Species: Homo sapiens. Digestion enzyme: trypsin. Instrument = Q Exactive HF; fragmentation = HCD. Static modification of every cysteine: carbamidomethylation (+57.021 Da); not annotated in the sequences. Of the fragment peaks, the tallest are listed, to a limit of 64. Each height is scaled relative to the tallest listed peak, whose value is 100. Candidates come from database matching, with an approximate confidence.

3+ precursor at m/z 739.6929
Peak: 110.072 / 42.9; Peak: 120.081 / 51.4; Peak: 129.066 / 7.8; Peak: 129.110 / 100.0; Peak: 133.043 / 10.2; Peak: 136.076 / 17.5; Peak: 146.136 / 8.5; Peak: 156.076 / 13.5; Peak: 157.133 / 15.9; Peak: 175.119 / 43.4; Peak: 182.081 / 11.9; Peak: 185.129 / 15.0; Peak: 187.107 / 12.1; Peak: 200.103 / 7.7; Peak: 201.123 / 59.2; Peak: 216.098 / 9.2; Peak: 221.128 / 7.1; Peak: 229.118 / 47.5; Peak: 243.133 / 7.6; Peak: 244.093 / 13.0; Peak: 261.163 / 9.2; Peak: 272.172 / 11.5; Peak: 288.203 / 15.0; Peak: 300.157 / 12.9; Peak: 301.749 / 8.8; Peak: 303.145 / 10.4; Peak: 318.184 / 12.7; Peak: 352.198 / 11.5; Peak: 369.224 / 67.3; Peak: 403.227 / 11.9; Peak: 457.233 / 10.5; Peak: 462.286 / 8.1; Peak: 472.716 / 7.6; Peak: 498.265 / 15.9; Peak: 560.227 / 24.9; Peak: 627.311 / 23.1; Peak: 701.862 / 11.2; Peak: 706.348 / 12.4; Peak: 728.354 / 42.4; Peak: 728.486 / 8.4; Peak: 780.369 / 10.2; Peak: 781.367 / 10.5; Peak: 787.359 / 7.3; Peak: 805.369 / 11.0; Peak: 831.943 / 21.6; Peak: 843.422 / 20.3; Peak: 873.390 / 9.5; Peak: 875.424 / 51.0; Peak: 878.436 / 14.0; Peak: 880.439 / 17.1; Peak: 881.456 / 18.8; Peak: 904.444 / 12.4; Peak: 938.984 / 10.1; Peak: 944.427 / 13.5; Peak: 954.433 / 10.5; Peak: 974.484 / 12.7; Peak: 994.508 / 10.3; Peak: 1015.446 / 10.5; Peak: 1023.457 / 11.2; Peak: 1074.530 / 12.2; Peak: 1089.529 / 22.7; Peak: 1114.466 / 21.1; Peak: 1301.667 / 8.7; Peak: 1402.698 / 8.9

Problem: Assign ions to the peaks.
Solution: [(369.22, "y3"), (120.08, "F immonium"), (875.42, "y7"), (175.12, "y1"), (728.35, "y6"), (627.31, "y5"), (1089.53, "y9"), (157.13, "a2"), (498.27, "y4"), (185.13, "b2"), (944.43, "b10"), (300.16, "int ALD"), (974.48, "y8"), (352.20, "y3-NH3"), (272.17, "y2"), (457.23, "b5"), (1015.45, "b11"), (133.04, "C(cam) immonium"), (873.39, "b9"), (200.10, "int AGA")]

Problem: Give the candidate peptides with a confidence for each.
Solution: ALQSGQCAGAALDVFTEEPPR 99%